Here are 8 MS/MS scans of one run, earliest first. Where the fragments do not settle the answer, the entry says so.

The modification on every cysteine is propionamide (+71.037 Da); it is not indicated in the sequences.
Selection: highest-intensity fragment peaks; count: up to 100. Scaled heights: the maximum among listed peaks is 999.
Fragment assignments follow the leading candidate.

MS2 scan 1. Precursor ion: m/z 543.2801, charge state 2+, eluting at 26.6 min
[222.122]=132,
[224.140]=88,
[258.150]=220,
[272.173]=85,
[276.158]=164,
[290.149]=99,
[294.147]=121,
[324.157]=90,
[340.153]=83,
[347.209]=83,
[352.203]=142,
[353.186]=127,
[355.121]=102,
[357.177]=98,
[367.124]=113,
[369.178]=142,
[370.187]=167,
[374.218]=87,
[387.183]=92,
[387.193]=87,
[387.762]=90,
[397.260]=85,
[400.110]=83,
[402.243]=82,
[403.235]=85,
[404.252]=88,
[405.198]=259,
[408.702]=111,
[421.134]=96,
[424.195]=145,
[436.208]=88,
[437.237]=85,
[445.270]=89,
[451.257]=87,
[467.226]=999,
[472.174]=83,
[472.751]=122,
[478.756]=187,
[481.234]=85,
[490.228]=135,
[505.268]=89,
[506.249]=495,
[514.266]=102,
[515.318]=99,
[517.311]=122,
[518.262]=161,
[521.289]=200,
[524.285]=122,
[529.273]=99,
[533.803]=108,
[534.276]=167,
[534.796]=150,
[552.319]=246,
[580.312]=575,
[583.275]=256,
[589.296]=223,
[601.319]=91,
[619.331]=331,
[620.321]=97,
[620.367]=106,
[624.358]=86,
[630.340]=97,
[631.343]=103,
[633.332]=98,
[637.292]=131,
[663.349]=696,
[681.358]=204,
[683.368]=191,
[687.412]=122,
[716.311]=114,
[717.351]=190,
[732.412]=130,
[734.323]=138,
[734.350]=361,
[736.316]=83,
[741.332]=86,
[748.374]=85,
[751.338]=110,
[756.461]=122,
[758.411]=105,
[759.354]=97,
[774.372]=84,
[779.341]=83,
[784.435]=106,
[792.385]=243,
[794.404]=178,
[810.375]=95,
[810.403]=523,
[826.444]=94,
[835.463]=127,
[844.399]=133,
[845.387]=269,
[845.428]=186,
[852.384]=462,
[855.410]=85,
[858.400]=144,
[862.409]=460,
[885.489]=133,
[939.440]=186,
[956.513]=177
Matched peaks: no assignments
Ranked matches: unassigned
Neutral mass: 1084.546 Da

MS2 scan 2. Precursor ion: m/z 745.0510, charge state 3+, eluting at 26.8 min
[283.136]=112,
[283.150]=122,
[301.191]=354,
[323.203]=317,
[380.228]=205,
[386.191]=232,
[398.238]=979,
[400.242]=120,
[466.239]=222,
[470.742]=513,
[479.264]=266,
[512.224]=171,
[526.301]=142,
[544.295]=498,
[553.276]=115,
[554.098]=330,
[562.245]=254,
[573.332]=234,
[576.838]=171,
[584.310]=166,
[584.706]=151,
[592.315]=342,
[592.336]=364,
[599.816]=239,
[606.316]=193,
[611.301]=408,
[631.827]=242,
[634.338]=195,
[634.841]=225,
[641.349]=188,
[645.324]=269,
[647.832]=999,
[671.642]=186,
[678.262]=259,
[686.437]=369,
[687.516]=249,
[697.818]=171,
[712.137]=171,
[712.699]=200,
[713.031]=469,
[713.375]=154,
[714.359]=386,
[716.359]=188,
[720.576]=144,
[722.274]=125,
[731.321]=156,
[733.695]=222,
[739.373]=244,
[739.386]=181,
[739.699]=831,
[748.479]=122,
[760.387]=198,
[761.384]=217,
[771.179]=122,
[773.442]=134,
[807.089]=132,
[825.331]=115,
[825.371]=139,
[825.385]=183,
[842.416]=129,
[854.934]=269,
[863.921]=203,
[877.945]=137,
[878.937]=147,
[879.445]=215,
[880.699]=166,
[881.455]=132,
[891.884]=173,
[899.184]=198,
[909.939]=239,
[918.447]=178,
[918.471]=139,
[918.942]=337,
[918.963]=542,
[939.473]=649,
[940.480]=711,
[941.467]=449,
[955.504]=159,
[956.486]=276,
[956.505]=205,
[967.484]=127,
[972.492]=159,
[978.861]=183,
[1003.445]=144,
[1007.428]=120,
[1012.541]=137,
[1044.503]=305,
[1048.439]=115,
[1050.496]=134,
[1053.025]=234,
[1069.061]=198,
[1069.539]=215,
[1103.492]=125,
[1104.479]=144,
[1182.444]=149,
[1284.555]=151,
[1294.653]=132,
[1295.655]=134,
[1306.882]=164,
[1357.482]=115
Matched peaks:
283.14 → internal PQG
301.19 → y3
380.23 → y4-H2O
398.24 → y4
479.26 → b4
526.30 → y5
611.30 → y12^2
647.83 → b13^2
712.70 → y21^3
713.03 → y21^3 M+1
714.36 → y7
739.37 → parent-NH3^3
760.39 → b15^2
825.39 → y8-NH3
842.42 → y8
877.95 → y18^2
881.46 → b8-NH3
909.94 → b18-NH3^2
918.45 → b18^2
918.94 → b18^2 M+1
939.47 → y9
940.48 → y9 M+1
955.50 → b9
1012.54 → b10
1050.50 → y10-NH3
1294.65 → b13
1295.66 → b13 M+1
Ranked matches:
- PPQRPPPQGGPGQPQGMQPPGK | 0.90
Bond coverage: 10 of 21; Source protein: Synapsin-2 (SYN2, Q92777); Taxon: Homo sapiens; Neutral mass: 2232.131 Da

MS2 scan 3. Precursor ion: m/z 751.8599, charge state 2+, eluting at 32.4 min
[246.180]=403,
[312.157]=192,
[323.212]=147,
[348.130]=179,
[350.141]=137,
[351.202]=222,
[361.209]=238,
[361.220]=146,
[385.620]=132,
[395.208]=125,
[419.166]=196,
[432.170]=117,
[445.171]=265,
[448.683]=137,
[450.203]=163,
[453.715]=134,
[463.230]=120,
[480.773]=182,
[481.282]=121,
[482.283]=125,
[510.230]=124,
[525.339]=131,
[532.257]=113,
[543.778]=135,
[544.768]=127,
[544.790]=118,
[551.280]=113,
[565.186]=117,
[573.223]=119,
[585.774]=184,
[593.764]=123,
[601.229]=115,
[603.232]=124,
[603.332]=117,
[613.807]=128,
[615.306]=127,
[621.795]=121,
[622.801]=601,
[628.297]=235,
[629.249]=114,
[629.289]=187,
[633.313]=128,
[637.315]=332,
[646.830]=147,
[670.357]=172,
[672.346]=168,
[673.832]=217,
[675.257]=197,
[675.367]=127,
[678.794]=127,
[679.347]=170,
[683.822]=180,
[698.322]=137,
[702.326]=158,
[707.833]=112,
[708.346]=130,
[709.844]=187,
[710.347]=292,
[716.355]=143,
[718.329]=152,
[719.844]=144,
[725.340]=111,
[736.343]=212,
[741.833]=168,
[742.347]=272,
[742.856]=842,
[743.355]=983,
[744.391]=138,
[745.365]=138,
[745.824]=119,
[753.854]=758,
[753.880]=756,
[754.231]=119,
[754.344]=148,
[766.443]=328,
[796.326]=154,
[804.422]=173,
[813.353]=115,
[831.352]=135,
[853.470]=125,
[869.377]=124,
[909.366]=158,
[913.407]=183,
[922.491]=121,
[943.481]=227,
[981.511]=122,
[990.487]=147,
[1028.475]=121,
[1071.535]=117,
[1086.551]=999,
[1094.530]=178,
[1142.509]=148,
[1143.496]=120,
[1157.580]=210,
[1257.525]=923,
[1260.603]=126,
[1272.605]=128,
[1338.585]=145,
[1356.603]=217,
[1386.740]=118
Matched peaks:
246.18 → y2
361.21 → y3
432.17 → b4
463.23 → y8-H2O^2
628.30 → y11-NH3^2
672.35 → y6
675.26 → b6
678.79 → b12^2
742.86 → parent-H2O^2
743.36 → parent-NH3^2
813.35 → b7-H2O
831.35 → b7
943.48 → y8
1071.54 → y9
1142.51 → b10
1257.53 → b11
1272.61 → y11
1338.59 → b12-H2O
1356.60 → b12
Ranked matches:
- ETNSQDRPVDDVK | 0.99
Bond coverage: 8 of 12; Source protein: Peptidyl-prolyl cis-trans isomerase-like 1 (PPIL1, Q9Y3C6); Taxon: Homo sapiens; Neutral mass: 1501.705 Da

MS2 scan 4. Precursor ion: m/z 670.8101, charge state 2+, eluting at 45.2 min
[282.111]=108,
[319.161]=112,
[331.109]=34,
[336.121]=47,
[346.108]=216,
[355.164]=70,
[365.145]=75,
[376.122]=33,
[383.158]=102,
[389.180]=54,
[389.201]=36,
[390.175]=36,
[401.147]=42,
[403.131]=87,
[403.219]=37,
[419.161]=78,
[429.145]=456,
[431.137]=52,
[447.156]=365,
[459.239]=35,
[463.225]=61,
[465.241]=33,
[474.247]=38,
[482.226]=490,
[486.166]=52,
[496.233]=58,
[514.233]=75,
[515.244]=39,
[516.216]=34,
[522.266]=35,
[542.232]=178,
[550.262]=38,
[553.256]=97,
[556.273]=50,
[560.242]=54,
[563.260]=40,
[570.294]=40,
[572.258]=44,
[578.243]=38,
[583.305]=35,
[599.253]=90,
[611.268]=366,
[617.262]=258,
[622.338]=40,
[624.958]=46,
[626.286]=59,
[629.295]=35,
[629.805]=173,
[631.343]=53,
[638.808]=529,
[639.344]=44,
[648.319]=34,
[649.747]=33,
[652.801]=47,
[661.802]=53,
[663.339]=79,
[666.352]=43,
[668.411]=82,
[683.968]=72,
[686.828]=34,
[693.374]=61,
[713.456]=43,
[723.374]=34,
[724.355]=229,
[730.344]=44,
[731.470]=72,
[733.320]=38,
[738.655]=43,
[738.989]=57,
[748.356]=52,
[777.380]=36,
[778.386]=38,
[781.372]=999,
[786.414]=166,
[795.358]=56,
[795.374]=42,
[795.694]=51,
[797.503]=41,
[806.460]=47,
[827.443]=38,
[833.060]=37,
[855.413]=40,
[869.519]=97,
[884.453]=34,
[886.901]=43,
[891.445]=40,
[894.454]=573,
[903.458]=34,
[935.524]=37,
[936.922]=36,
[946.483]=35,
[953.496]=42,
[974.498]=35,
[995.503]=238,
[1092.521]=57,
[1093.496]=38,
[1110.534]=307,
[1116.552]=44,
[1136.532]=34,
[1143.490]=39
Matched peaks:
319.16 → y3
336.12 → internal YGD
346.11 → b3
419.16 → a4
429.15 → b4-H2O
447.16 → b4
482.23 → y4
542.23 → b5-H2O
560.24 → b5
599.25 → b6-H2O
611.27 → y5
617.26 → b6
661.80 → parent-H2O^2
724.36 → y6
730.34 → b7
781.37 → y7
894.45 → y8
995.50 → y9
1092.52 → y10-H2O
1093.50 → y10-NH3
1110.53 → y10
Ranked matches:
- (+27.99)-AMDTLGIEYGDK | 0.90
Bond coverage: 8 of 11; Source protein: Guanine nucleotide-binding protein G(o) subunit alpha (GNAO1, P09471); Taxon: Homo sapiens; Neutral mass: 1339.606 Da

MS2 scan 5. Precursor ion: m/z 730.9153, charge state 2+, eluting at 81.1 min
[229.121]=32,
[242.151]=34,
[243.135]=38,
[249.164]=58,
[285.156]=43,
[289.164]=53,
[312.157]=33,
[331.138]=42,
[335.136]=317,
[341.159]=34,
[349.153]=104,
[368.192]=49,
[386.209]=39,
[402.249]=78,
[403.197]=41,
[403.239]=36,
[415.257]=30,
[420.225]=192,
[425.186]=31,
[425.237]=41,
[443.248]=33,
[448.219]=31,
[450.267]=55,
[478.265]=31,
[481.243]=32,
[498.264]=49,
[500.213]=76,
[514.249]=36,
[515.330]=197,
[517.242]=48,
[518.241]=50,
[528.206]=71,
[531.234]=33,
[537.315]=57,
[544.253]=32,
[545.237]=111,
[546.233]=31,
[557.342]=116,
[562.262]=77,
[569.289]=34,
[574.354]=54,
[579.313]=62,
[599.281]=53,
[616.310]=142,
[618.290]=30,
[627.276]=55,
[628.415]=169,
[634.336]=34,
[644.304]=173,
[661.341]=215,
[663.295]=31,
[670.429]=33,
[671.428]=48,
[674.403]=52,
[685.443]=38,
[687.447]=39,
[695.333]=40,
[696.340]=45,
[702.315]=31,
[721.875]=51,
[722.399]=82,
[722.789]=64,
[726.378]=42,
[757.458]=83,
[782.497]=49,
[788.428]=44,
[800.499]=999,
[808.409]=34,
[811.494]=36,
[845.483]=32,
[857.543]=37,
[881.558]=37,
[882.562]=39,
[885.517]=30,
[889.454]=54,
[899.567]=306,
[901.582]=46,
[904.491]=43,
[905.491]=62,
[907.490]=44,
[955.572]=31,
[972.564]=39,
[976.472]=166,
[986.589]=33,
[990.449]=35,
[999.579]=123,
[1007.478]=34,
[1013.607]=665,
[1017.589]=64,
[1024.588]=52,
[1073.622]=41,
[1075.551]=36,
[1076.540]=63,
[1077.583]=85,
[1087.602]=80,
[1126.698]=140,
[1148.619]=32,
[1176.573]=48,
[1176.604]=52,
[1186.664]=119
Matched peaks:
285.16 → internal GNI
289.16 → y2
335.14 → b3
402.25 → y3
420.23 → a4
448.22 → b4
515.33 → y4
544.25 → b5-H2O
545.24 → b5-NH3
562.26 → b5
628.42 → y5
644.30 → b6-NH3
722.40 → parent-NH3^2
782.50 → y7-H2O
800.50 → y7
881.56 → y8-H2O
882.56 → y8-H2O M+1
899.57 → y8
1013.61 → y9
1126.70 → y10
Ranked matches:
- YGNINVATLLLNR | 0.99
Bond coverage: 8 of 12; Source protein: Ankyrin-3 (ANK3, Q12955); Taxon: Homo sapiens; Neutral mass: 1459.816 Da

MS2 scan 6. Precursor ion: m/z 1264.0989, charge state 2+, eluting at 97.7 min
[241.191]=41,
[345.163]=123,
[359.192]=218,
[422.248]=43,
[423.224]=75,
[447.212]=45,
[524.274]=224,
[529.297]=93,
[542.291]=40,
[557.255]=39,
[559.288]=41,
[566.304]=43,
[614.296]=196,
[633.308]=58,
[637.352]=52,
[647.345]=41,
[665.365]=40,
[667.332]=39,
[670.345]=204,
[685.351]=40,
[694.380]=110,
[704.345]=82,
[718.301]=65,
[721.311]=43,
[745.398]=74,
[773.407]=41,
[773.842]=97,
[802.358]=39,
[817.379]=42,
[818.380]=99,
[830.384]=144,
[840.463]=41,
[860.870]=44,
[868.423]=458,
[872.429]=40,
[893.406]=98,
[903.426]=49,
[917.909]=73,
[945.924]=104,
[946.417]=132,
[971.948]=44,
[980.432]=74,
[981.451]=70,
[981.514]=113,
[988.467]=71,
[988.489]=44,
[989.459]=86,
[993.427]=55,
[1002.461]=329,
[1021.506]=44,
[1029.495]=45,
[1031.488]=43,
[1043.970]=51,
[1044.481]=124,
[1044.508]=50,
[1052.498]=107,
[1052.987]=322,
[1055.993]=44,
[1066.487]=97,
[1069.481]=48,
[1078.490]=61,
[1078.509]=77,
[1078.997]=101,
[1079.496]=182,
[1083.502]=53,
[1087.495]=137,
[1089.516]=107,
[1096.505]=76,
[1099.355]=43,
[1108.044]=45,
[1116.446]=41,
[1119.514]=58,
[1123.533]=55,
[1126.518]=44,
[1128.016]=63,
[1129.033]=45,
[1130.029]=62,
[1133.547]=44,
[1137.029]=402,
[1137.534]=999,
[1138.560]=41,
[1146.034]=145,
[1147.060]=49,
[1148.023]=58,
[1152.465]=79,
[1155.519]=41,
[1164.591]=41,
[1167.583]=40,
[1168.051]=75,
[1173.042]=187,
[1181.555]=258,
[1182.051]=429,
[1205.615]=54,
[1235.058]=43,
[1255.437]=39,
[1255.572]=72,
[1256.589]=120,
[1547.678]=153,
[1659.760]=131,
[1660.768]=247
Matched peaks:
359.19 → internal GITS
423.22 → y4
524.27 → y5
557.26 → b5
637.35 → y6
670.35 → b6
694.38 → y7
773.84 → b13^2
817.38 → b7
830.38 → b14^2
868.42 → y8
945.92 → b16^2
946.42 → b16^2 M+1
980.43 → b8
981.51 → y9
1002.46 → b17^2
1043.97 → b18-H2O^2
1044.48 → b18-NH3^2
1052.99 → b18^2
1087.50 → b19-H2O^2
1096.51 → b19^2
1137.03 → b20-H2O^2
1137.53 → b20-NH3^2
1146.03 → b20^2
1173.04 → b21-NH3^2
1181.56 → b21^2
1182.05 → b21^2 M+1
1255.57 → parent-NH3^2
1659.76 → b14
1660.77 → b14 M+1
Ranked matches:
- ADQELLM(+15.99)YSHDNIICGITSVAF | 0.99
Bond coverage: 13 of 21; Source protein: Guanine nucleotide-binding protein G(I)/G(S)/G(T) subunit beta-2 (GNB2, P62879); Taxon: Homo sapiens; Neutral mass: 2526.183 Da

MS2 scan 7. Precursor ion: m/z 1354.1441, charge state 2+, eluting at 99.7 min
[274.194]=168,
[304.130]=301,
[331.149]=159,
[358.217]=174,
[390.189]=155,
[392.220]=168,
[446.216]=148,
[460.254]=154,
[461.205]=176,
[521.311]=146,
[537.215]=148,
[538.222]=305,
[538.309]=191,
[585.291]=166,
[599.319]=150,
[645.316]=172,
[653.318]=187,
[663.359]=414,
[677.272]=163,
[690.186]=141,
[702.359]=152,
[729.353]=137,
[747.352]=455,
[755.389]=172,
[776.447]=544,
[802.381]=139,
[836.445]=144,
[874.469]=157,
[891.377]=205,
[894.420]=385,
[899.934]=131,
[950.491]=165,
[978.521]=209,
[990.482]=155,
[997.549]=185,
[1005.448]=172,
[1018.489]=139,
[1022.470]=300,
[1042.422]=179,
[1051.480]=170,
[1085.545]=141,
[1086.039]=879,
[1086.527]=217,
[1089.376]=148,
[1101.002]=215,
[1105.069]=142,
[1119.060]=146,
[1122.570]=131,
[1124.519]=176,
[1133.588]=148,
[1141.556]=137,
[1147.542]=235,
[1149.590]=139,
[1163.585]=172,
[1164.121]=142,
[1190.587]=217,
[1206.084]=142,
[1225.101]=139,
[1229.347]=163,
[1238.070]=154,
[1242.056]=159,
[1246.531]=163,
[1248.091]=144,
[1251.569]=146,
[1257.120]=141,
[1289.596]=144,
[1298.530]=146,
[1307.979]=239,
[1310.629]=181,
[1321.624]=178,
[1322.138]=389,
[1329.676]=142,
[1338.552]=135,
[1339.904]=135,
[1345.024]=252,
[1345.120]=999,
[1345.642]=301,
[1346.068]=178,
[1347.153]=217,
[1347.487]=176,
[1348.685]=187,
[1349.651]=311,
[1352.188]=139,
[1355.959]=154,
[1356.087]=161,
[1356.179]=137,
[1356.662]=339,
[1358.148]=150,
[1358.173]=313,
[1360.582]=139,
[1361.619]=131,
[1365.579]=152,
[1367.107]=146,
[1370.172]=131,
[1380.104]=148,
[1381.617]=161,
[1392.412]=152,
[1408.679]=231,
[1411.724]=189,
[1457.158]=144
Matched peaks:
537.22 → b4
538.22 → b4 M+1
663.36 → y5
729.35 → b6-H2O
747.35 → b6
776.45 → y6
894.42 → b7
1005.45 → b8-NH3
1022.47 → b8
1085.55 → y17^2
1086.04 → y17^2 M+1
1345.12 → parent-NH3^2
1408.68 → y11
Ranked matches:
- SCFQPLFQFEDM(+15.99)QEIIQNFVR selected as M+1 | 0.45
Neutral mass: 2706.274 Da (M+1 peak)

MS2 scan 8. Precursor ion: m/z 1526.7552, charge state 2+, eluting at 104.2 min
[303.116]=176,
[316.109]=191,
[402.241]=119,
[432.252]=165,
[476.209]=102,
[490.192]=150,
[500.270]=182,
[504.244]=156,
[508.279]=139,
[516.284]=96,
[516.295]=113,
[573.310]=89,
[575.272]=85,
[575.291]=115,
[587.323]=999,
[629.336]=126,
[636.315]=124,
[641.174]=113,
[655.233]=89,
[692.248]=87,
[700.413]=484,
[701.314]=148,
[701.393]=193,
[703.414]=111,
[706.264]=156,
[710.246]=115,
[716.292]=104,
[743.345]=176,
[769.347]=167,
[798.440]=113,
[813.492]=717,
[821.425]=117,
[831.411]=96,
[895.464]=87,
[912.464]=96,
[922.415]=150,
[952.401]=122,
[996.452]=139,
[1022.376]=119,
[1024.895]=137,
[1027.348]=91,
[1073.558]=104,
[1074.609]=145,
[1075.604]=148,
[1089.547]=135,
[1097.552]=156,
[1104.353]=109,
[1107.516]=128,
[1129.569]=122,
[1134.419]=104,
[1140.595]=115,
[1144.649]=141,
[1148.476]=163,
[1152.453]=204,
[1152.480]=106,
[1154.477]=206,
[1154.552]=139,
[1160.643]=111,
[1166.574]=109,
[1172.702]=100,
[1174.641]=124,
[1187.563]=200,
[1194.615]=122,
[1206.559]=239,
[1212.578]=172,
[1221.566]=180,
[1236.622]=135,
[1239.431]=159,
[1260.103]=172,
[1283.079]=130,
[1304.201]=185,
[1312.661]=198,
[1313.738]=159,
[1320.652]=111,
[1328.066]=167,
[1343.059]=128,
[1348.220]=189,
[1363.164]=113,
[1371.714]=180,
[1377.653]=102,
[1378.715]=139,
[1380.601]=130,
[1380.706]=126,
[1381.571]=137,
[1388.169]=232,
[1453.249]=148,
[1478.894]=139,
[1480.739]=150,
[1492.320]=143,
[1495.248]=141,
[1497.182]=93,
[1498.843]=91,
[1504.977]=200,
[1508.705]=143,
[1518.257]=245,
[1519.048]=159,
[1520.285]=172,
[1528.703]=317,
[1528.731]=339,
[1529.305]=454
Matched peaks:
402.24 → y3
516.28 → y4
587.32 → y5
692.25 → b6-H2O
700.41 → y6
710.25 → b6
813.49 → y7
1022.38 → b9-NH3
1152.45 → b10
1453.25 → y26^2
1518.26 → parent-NH3^2
Ranked matches:
- M(+15.99)TCATDTNNIQVVFDAVTDIIIANNLR | 0.80
Neutral mass: 3051.496 Da

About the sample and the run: Organism(s): Homo sapiens. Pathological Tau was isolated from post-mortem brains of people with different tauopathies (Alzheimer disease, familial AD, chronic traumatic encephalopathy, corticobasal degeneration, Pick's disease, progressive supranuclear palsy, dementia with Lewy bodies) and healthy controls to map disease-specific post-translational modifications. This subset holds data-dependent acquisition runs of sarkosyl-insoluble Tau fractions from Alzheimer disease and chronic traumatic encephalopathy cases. The proteins were cleaved with trypsin. MS/MS acquired on timsTOF Pro.